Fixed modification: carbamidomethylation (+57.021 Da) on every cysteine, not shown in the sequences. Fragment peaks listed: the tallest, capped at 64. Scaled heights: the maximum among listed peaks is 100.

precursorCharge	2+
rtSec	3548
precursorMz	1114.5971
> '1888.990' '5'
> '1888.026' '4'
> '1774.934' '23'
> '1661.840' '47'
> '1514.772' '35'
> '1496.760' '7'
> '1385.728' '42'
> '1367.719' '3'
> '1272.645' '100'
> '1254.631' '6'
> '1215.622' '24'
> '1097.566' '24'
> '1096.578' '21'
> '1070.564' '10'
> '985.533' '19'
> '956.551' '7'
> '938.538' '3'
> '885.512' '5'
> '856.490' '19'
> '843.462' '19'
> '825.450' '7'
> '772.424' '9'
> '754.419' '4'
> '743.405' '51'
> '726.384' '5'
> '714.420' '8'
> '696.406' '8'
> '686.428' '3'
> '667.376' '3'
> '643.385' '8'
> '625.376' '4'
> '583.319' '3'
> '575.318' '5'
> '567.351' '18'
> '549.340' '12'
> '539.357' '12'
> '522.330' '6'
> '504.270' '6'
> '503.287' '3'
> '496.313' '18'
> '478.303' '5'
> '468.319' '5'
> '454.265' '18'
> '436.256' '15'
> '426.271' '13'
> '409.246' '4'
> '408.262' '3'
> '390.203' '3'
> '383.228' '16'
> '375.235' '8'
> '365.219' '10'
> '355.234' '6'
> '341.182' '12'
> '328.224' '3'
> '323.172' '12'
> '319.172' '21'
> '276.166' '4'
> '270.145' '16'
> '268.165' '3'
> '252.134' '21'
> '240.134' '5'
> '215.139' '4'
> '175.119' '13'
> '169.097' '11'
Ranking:
1. APATLLFEIGTEELPAAEVTR | 99%
Mods: none | Share of listed intensity explained: 82% | Cleavages seen: 16 of 20 | Precursor neutral mass: 2227.180 Da | Stretches of unproven order: A1-P2, T11-E12, P15-A16, A17-E18
Peak annotations: b2 (169.097), y1 (175.119), TL internal (215.139), b3 (240.134), PAT-18 internal (252.134), PAT internal (270.145), y2 (276.166), b4-18 (323.172), TLL internal (328.224), b4 (341.182), y3 (375.235), PATL internal (383.228), LFE internal (390.203), a5 (426.271), b5-18 (436.256), b5 (454.265), PATLL internal (496.313), LLFE internal (503.287), a6 (539.357), b6-18 (549.340), b6 (567.351), y5 (575.318), PATLLF internal (643.385), a7 (686.428), b7-18 (696.406), b7 (714.420), y7-17 (726.384), y7 (743.405), b8-18 (825.450), b8 (843.462), y8 (856.490), b9-18 (938.538), b9 (956.551), y9 (985.533), y20-17(2+) (1070.564), y11 (1215.622), y12-18 (1254.631), y12 (1272.645), y13-18 (1367.719), y13 (1385.728), y14-18 (1496.760), y14 (1514.772), y15 (1661.840), y16 (1774.934)

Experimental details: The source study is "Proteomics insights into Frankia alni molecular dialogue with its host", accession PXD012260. Sample origin: Frankia alni ACN14a. The protein sample was treated with trypsin for digestion. These spectra were measured on Q Exactive.